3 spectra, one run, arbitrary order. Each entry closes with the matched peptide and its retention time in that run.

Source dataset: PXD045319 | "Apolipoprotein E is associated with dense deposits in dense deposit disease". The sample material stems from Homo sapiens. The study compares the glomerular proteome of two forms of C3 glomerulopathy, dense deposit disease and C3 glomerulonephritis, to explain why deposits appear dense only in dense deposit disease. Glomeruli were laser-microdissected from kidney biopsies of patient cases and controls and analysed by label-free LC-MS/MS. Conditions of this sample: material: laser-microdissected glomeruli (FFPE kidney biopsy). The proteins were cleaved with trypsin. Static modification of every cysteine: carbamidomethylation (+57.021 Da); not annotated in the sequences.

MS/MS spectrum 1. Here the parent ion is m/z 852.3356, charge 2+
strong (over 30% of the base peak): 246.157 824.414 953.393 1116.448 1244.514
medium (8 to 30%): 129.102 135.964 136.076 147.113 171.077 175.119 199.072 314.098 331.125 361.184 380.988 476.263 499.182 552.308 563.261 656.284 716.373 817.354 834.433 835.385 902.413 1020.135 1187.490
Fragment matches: 175.119 -> y1 | 246.157 -> y2 | 361.184 -> y3 | 563.261 -> y5 | 953.393 -> y8 | 1116.448 -> y9 | 1187.490 -> y10 | 1244.514 -> y11 | 199.072 -> b2-H2O | 314.098 -> b3-H2O | 499.182 -> b5-H2O | 331.125 -> int SDQ | 136.076 -> Imm-Y
Peptide matches:
1) ESDQGAYTCEAMN(+0.98)AR - 0.99
Eluted at 17.1 min

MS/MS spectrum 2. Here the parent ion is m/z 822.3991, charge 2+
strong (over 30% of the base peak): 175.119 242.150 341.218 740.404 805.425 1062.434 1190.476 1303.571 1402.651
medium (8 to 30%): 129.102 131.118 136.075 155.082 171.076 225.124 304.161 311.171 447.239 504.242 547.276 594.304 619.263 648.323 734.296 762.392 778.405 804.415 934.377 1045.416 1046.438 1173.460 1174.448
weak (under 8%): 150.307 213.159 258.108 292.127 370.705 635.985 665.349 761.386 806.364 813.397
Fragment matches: 175.119 -> y1 | 304.161 -> y2 | 504.242 -> y4 | 619.263 -> y5 | 734.296 -> y6 | 934.377 -> y8 | 1062.434 -> y9 | 1303.571 -> y11 | 1402.651 -> y12 | 242.150 -> b2 | 341.218 -> b3 | 1045.416 -> y9-NH3 | 1173.460 -> y10-NH3 | 225.124 -> b2-NH3 | 813.397 -> prec-H2O++ | 213.159 -> int VL | 258.108 -> int QQ(+0.98)
Peptide matches:
1) IQVLQQQ(+0.98)ADDAEER - 0.95
Eluted at 28.2 min

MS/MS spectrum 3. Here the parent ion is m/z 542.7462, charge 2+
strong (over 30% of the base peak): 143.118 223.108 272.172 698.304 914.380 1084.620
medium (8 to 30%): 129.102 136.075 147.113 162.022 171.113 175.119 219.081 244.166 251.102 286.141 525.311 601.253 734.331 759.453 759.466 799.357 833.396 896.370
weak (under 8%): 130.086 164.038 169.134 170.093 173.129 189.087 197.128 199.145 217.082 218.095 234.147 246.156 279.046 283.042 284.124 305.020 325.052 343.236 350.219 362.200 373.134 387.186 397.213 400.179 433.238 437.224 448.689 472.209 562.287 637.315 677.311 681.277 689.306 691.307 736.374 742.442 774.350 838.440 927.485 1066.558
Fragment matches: 175.119 -> y1 | 472.209 -> y3 | 601.253 -> y4 | 698.304 -> y5 | 799.357 -> y6 | 400.179 -> y6++ | 914.380 -> y7 | 171.113 -> b2 | 286.141 -> b3 | 387.186 -> b4 | 681.277 -> y5-NH3 | 896.370 -> y7-H2O | 448.689 -> y7-H2O++ | 143.118 -> a2
Peptide matches:
1) GIDTPQ(+0.98)CHR - 0.99
Eluted at 9.1 min